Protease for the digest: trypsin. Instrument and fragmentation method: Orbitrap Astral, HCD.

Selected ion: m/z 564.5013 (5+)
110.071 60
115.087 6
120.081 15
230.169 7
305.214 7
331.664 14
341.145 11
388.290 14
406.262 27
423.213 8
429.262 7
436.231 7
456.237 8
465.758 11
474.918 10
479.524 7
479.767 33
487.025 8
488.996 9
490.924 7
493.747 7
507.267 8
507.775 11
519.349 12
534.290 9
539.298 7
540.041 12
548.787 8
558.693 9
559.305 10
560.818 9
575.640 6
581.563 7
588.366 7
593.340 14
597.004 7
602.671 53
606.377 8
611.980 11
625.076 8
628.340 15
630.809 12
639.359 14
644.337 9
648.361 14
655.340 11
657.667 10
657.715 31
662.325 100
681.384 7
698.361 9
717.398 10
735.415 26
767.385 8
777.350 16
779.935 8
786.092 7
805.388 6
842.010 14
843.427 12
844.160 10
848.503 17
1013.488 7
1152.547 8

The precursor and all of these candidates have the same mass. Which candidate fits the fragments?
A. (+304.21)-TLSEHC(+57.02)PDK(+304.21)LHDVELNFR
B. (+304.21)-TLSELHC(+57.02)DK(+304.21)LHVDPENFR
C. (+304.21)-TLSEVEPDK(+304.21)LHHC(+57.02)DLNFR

Select B ((+304.21)-TLSELHC(+57.02)DK(+304.21)LHVDPENFR).

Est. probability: 0.99
Explained peaks:
- y5, 662.325
- H immonium, 110.071
- b10+++, 602.671
- b1, 406.262
- b4, 735.415
- b5, 848.503
- y6, 777.350
- F immonium, 120.081
- b11+++, 648.361
- y5++, 331.664
- b8++, 630.809
- b2, 519.349
- y12+++, 611.980
- internal-PEN, 341.145
- y13+++, 657.667
- b4-H2O, 717.398
- y10++, 779.935
- b3, 606.377
- y16+++, 767.385
- b3-H2O, 588.366
- b12+++, 681.384
- intact tag, 305.214
- y3, 436.231
- y8, 1013.488